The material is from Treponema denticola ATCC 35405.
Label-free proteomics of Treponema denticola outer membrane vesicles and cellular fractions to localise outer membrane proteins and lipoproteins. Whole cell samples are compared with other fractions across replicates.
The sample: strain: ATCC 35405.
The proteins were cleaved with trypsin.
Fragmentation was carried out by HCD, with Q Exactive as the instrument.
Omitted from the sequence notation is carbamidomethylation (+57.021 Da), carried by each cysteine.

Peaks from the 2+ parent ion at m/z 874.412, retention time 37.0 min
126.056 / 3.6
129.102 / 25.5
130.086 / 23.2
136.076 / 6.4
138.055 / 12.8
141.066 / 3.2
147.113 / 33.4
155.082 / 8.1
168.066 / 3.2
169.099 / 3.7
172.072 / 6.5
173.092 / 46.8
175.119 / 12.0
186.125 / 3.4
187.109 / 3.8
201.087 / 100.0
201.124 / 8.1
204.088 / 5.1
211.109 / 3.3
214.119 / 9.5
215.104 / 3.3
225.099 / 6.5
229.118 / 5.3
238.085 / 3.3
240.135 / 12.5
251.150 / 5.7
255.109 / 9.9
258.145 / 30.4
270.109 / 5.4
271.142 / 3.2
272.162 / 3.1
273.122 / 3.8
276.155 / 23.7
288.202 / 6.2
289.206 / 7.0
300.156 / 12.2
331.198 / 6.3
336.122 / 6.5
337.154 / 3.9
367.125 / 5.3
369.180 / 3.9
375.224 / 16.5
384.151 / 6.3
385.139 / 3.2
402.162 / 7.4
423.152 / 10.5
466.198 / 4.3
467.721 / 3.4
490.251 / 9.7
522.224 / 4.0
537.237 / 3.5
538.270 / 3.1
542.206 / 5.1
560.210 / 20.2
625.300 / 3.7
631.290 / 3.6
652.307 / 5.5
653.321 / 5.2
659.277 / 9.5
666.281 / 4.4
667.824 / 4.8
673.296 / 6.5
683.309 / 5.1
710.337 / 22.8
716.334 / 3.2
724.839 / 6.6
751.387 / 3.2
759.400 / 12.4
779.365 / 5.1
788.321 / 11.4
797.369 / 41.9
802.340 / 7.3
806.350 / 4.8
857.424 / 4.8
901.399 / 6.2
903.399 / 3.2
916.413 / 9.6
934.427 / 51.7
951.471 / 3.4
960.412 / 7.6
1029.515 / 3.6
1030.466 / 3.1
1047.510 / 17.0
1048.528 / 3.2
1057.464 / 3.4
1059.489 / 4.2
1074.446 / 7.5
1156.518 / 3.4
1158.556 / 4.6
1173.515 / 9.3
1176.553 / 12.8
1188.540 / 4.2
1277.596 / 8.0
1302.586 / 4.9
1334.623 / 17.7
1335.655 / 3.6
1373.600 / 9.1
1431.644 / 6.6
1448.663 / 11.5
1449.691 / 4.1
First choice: AEVNGTEIHSGYDVEK
Conf.: firm
PTMs: none | Elemental formula: C74H114N20O29 | Share of listed intensity explained: 67% | Protein match: Lipoprotein, putative (TDE_1246, Q73NA9) | Taxon: Treponema denticola | Order taken from the database: A1-E2
Peak assignments: {"201.087": "b2", "934.427": "y8", "173.092": "a2", "797.369": "y7", "147.113": "y1", "258.145": "y2-H2O", "129.102": "y1-H2O", "276.155": "y2", "130.086": "y1-NH3", "710.337": "y6", "1334.623": "y12", "1047.510": "y9", "375.224": "y3", "1176.553": "y10", "300.156": "b3", "1448.663": "y13", "423.152": "SGYD internal", "255.109": "NGT-H2O internal", "490.251": "y4", "916.413": "y8-H2O", "214.119": "VN internal", "1373.600": "b13", "201.124": "EV-CO internal", "1277.596": "y11", "402.162": "NGTE internal", "724.839": "y13^2", "1431.644": "y13-NH3", "172.072": "NG internal", "225.099": "HS internal", "336.122": "GYD internal", "136.076": "Imm-Y", "251.150": "IH internal", "229.118": "EV internal", "653.321": "y5", "779.365": "y7-H2O", "187.109": "DV-CO internal", "273.122": "NGT internal", "186.125": "VN-CO internal", "467.721": "y8^2", "215.104": "DV internal", "211.109": "EV-H2O internal", "271.142": "VNG internal", "272.162": "a3"}